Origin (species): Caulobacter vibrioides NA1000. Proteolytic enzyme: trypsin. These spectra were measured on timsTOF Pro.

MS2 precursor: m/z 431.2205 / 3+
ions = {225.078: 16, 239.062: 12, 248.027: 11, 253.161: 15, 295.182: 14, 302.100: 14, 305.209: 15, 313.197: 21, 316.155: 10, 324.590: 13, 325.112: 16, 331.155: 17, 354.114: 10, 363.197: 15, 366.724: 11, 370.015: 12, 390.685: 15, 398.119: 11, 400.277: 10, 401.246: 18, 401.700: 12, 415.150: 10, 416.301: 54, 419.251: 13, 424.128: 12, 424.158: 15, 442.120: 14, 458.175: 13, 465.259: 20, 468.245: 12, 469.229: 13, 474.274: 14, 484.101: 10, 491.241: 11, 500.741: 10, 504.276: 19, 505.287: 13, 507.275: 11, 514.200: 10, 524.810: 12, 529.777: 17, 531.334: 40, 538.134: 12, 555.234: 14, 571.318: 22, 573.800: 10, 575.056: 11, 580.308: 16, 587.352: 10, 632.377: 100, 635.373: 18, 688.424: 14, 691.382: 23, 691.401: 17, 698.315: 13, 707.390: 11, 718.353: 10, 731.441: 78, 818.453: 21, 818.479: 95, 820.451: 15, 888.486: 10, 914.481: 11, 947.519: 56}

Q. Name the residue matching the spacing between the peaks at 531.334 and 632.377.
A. Observed difference: 101.043. Matching residue: threonine (T). Residue mass: 101.048.

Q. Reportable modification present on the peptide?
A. Nope.

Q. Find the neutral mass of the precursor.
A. Result 1290.640 Da; calc: (m/z − 1.00728) × 3.

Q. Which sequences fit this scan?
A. GADTESVTDLRK, probability 0.99

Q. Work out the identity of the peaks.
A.
ion	m/z
y5+	632.377
y7+	818.479
y6+	731.441
y8+	947.519
y3+	416.301
y4+	531.334
y8-H2O++	465.259
internal-ESV	316.155

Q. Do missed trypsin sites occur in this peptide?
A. The missed-cleavage count is 1, with no cut after R11.

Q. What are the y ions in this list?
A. y3, y4, y5, y6, y7 and y8.

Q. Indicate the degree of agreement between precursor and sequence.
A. Expected m/z 431.2211; deviation -1.5 ppm.